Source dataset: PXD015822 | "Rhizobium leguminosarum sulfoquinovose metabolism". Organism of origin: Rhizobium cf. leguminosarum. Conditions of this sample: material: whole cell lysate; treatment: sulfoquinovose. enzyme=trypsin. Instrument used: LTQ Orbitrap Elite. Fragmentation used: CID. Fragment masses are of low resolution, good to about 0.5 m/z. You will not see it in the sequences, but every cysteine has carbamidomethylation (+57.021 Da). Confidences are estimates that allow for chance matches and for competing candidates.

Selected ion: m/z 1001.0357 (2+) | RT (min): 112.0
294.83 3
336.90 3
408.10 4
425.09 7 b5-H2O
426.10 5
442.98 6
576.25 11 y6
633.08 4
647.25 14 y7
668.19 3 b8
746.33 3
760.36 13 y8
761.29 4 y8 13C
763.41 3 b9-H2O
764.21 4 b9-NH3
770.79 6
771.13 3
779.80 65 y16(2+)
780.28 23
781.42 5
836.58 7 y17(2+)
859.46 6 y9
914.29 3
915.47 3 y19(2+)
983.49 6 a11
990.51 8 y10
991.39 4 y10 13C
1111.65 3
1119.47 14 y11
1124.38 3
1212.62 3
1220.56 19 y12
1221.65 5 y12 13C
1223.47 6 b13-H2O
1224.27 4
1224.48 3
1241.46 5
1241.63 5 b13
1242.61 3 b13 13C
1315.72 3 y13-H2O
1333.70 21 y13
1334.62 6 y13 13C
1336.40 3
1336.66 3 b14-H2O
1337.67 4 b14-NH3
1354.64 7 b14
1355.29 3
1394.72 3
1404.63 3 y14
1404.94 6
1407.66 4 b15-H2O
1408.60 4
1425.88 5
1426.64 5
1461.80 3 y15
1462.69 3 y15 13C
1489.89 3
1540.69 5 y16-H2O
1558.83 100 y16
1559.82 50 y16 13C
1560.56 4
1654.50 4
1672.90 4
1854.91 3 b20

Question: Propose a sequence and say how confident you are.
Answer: GNASLPGALTEMVLAGATSLK
Confidence: near certain, 99%